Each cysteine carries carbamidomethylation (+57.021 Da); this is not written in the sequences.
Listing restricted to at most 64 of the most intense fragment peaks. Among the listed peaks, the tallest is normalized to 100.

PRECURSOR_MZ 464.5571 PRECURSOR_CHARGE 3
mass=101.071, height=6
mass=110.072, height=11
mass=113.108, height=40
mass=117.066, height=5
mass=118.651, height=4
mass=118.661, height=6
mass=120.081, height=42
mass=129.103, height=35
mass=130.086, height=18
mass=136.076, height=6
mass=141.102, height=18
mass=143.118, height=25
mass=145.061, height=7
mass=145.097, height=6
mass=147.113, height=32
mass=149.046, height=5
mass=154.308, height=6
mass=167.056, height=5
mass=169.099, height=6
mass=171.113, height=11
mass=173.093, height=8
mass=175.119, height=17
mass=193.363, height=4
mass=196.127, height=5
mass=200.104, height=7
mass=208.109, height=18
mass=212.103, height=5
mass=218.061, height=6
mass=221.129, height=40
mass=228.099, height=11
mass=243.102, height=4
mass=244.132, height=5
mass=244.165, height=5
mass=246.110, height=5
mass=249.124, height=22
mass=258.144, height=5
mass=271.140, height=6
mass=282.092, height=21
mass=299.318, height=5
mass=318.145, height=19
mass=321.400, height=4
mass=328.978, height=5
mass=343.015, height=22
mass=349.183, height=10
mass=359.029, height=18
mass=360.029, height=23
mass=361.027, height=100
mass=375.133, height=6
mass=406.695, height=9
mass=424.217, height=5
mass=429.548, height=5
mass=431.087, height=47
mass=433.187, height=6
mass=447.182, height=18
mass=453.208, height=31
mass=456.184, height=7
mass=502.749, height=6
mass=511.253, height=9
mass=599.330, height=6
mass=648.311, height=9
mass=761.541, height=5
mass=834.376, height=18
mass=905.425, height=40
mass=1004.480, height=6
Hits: {"SGTAAVAGEHSGGYK": 0.99}
Molecular formula: C58H90N18O22
Calculated mass: 1390.6477 Da
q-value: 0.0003
Protein: Levy, isoform A (levy, Q9W1N3)
Residues: 22-36
Observed mass: 1390.649 Da
Termini: one end was not made by the enzyme
Order not shown by the fragments: S1-G2, G8-E9, G12-Y14
Peak labels: 905.425: y_9+, 129.103: y_1-H2O+, 147.113: y_1+, 453.208: y_9++, 834.376: y_8+, 130.086: y_1-NH3+, 228.099: b_3-H2O+, 110.072: imm H, 511.253: y_5+, 648.311: y_6+, 145.061: b_2+, 136.076: imm Y, 502.749: y_10++, 1004.480: y_10+, 424.217: y_4+, 246.110: b_3+, 117.066: a_2+

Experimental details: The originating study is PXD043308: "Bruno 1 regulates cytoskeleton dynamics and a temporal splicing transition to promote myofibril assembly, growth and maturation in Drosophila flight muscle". Sample: Drosophila melanogaster. Experimental condition: material: flight muscle. For digestion, trypsin was used. The mass spectrometer used was Q Exactive HF, with HCD as the fragmentation method.